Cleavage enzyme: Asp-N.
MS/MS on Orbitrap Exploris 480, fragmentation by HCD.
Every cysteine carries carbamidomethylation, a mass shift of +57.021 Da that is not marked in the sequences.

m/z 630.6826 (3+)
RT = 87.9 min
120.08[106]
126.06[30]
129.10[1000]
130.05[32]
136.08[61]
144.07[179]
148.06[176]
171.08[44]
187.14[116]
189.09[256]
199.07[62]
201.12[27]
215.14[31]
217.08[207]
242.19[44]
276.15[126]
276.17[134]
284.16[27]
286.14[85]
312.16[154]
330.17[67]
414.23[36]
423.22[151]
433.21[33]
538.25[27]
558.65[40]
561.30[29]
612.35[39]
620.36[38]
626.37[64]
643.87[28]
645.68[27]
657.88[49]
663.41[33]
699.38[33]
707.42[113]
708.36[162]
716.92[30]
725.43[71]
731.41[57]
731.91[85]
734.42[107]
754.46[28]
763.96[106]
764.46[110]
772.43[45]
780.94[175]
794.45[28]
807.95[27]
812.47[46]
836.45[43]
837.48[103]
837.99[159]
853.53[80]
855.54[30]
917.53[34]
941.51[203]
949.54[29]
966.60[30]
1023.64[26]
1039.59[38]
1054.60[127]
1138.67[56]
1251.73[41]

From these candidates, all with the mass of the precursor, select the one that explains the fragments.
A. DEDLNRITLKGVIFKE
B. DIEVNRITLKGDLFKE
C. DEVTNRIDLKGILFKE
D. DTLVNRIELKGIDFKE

D

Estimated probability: 0.99
Peak annotations: y(1) 148.06; y(2) 276.15; y(3) 423.22; y(4) 538.25; y(6) 708.36; y(7) 836.45; y(8) 949.54; y(12)^2 731.41; y(13)^2 780.94; y(14)^2 837.48; y(14)^3 558.65; b(2) 217.08; b(3) 330.17; b(6) 699.38; b(7) 812.47; b(8) 941.51; b(9) 1054.60; b(11)^2 620.36; b(13)^2 734.42; b(14)^2 807.95; y(1)-H2O 130.05; y(13)-NH3^2 772.43; b(2)-H2O 199.07; b(3)-H2O 312.16; b(7)-H2O 794.45; a(2) 189.09; int(TL-CO) 187.14; int(TL) 215.14; int(LK) 242.19; int(FK) 276.17; int(GID) 286.14; int(KGID) 414.23; int(GIDF) 433.21; F immonium 120.08; y(12)^2+i 731.91; y(14)^2+i 837.99